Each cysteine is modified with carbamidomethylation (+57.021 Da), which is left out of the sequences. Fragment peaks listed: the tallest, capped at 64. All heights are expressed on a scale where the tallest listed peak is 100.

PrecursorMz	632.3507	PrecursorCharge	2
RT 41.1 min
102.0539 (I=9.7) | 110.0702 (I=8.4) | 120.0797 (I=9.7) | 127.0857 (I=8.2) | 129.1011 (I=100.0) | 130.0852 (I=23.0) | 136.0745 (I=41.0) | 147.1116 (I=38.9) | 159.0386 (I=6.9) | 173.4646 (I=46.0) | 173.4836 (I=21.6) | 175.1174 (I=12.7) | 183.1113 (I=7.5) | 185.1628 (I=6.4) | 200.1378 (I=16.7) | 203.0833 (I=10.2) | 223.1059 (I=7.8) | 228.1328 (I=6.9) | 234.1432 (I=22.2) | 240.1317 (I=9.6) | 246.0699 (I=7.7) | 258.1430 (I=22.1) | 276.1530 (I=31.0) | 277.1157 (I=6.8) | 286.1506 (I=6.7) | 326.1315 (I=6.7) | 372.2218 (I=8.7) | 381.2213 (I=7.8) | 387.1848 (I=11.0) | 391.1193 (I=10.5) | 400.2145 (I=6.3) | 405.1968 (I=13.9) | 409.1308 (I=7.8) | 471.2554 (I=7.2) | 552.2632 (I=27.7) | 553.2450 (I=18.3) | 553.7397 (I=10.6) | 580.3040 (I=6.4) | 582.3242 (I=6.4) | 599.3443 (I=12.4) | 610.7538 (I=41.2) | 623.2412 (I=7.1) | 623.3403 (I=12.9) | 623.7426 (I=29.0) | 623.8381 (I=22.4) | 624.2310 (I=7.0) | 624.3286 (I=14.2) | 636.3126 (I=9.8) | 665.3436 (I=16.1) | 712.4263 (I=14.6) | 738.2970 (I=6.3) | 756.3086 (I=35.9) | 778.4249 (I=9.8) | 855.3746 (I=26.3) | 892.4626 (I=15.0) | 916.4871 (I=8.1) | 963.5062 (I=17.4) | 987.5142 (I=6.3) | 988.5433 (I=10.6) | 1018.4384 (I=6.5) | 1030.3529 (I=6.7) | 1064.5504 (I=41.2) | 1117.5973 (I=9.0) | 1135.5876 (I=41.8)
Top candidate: KATANLIFEEK [very high]
Modifications: none
Theoretical neutral mass: 1262.6871 Da
Species: Labeo rohita
Residues whose order the peaks leave open: none
Peak identities: 102.0539 E immonium | 120.0797 F immonium | 129.1011 y1-H2O+ | 130.0852 y1-NH3+ | 147.1116 y1+ | 183.1113 b2-NH3+ | 200.1378 b2+ | 228.1328 internal-NL | 258.1430 y2-H2O+ | 276.1530 y2+ | 277.1157 internal-FE | 372.2218 b4+ | 387.1848 y3-H2O+ | 400.2145 internal-TANL | 405.1968 y3+ | 552.2632 y4+ | 582.3242 b6-NH3+ | 599.3443 b6+ | 623.3403 parent-H2O++ | 623.8381 parent-NH3++ | 665.3436 y5+ | 712.4263 b7+ | 778.4249 y6+ | 892.4626 y7+ | 963.5062 y8+ | 988.5433 b9+ | 1064.5504 y9+ | 1117.5973 b10+ | 1135.5876 y10+

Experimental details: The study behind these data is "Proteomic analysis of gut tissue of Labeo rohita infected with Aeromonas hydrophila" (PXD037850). The sample under study is from Labeo rohita. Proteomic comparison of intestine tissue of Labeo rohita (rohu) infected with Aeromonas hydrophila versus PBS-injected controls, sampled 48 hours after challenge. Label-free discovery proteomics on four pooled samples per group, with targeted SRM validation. The sample: material: intestine tissue; treatment: vehicle (PBS injection); time: 48 hours post infection. Proteins were subjected to digestion with trypsin. These are HCD spectra acquired on Orbitrap Fusion.